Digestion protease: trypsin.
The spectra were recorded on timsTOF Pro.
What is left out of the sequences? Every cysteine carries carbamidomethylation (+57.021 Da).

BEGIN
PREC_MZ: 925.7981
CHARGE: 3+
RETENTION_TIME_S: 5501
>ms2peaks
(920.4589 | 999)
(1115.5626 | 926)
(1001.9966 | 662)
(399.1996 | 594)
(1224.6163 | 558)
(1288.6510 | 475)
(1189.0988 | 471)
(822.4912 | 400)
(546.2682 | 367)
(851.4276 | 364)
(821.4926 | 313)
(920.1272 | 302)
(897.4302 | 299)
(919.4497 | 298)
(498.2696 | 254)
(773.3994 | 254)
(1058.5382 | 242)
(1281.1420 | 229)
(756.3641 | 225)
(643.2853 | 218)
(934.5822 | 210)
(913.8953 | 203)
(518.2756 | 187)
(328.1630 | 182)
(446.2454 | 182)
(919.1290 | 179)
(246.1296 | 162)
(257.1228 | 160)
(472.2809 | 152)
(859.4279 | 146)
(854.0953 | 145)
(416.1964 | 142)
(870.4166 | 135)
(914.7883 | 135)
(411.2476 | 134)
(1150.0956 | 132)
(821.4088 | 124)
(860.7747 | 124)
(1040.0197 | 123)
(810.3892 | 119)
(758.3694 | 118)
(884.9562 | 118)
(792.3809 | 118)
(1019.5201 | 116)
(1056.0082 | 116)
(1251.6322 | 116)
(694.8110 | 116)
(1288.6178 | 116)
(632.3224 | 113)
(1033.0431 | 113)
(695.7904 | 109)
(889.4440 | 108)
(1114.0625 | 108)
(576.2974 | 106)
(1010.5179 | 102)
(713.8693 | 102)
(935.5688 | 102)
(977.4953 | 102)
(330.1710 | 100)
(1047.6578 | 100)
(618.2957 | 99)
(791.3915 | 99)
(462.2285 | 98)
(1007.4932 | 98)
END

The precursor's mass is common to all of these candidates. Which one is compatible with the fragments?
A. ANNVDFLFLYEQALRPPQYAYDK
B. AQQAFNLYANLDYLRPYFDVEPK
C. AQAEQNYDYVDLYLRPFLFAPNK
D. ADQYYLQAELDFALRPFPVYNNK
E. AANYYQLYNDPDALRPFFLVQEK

The answer is AQQAFNLYANLDYLRPYFDVEPK, option B. Series b and y, matched ions: 2 for A, 16 for B, 1 for C, 0 for D and 2 for E.

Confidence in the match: very strong, 99%
Peak annotations: int QQ (257.12) | b3 (328.16) | b4 (399.20) | y4 (472.28) | a5 (518.28) | b5 (546.27) | b6-NH3 (643.29) | y11^2 (713.87) | b7-NH3 (756.36) | b7 (773.40) | y21^3 (859.43) | y14^2 (884.96) | y7 (897.43) | p-NH3^3 (920.13) | y15^2 (920.46) | y16^2 (1002.00) | b9 (1007.49) | y17^2 (1058.54) | y18^2 (1115.56) | y19^2 (1189.10) | y20^2 (1224.62) | y21^2 (1288.65)